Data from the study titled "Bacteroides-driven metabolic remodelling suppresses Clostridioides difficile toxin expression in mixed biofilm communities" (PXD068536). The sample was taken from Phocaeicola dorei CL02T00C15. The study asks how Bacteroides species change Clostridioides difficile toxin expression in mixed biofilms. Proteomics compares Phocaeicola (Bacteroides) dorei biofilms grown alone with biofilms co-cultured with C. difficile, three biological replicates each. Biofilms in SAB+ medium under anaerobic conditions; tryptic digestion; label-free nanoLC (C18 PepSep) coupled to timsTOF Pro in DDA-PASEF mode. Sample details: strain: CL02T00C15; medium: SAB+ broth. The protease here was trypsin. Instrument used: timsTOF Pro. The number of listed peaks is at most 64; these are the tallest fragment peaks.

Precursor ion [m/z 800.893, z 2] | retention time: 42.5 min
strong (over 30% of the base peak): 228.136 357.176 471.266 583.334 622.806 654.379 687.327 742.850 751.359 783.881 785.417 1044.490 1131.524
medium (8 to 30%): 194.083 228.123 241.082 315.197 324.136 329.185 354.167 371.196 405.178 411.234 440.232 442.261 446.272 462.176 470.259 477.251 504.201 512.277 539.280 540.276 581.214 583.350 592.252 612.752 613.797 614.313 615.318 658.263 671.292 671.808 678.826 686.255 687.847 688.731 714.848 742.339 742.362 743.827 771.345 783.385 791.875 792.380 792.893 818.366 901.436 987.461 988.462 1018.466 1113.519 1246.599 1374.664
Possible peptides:
1. VQELSGSDMAHWLK (99%)
Modifications: none; Molecular formula: C70H109N19O22S; Matched intensity: 53%; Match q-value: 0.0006; Residues whose order the peaks leave open: S7-D8, L13-K14
Annotation: b2 (228.136) | a3 (329.185) | b3 (357.176) | y3 (446.272) | b4 (470.259) | b5-18 (539.280) | y4 (583.334) | y11-18^2 (613.797) | b6 (614.313) | y11^2 (622.806) | y5 (654.379) | b12^2 (671.292) | y12^2 (687.327) | y13-18^2 (742.362) | y13-17^2 (742.850) | y13^2 (751.359) | y6 (785.417) | precursor-18^2 (791.875) | precursor-17^2 (792.380) | y8 (987.461) | y9 (1044.490) | y10-18 (1113.519) | y10 (1131.524)